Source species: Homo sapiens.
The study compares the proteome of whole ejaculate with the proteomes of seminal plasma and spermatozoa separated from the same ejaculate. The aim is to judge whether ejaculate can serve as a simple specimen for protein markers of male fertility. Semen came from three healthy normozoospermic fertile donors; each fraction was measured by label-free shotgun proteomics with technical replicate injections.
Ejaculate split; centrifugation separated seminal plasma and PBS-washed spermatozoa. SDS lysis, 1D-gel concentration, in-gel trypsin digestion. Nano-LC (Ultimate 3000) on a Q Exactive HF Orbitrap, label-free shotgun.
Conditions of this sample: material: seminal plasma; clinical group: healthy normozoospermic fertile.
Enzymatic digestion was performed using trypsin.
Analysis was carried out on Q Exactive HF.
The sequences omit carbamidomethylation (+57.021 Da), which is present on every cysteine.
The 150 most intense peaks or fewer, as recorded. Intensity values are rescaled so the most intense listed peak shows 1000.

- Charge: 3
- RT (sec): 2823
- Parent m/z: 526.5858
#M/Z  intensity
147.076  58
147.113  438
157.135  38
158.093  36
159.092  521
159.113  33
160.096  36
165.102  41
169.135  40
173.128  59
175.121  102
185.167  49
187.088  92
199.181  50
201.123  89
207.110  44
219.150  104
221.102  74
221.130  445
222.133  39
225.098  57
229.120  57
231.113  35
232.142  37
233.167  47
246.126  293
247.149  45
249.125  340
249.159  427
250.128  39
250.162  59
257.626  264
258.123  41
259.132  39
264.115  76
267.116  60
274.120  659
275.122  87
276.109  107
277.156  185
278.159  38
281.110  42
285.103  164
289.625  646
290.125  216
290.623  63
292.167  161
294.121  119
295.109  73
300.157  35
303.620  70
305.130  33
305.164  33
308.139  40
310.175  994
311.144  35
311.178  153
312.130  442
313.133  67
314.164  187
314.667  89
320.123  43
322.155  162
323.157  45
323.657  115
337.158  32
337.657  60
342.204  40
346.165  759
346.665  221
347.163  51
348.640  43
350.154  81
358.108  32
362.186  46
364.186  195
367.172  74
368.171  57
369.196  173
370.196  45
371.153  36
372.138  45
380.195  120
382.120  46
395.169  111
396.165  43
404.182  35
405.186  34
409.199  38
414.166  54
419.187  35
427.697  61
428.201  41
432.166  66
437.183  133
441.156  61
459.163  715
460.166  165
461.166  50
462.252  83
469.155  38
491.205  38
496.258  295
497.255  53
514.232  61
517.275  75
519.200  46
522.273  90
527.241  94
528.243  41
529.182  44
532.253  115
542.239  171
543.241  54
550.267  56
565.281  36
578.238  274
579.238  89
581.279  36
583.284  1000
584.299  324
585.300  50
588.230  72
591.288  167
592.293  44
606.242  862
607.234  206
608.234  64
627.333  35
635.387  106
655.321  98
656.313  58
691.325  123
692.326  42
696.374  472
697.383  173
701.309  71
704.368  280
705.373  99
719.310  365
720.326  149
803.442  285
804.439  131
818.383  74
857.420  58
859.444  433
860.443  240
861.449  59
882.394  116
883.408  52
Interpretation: SSHM[Oxidation]FIYISWYK
Assignment confidence: secure, 99%
Modifications: oxidation on M4
Molecular formula: C76H104N16O19S
Theoretical neutral mass: 1576.7384 Da
Precursor mass error: -1.8 ppm
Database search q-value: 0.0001
Source protein: Epididymal secretory protein E3-beta (EDDM3B, P56851)
Residues: 64-75
Protein's organism: Homo sapiens
Neutral mass: 1576.736 Da
Residues whose order the peaks leave open: S1-H3
Peaks accounted for:
a2: 147.076
y1: 147.113
imm. W: 159.092
imm. W iso1: 160.096
y2-H2O: 292.167
b3-H2O: 294.121
b5^2+: 303.620
y2: 310.175
y2 iso1: 311.178
b3: 312.130
b3 iso1: 313.133
internal-YIS: 364.186
b4-CH4SO: 395.169
internal-SWY: 437.183
b4-H2O: 441.156
b4: 459.163
b4 iso1: 460.166
b4 iso2: 461.166
y3: 496.258
internal-SHM[Oxidation]F: 519.200
b5-CH4SO: 542.239
b5-CH4SO iso1: 543.241
internal-YISW: 550.267
y4-H2O: 565.281
a5: 578.238
a5 iso1: 579.238
y4: 583.284
b5-H2O: 588.230
b5: 606.242
b6-CH4SO: 655.321
a6: 691.325
a6 iso1: 692.326
y5: 696.374
y5 iso1: 697.383
b6-H2O: 701.309
b6: 719.310
b7-CH4SO: 818.383
y6: 859.444
y6 iso1: 860.443
y6 iso2: 861.449
b7: 882.394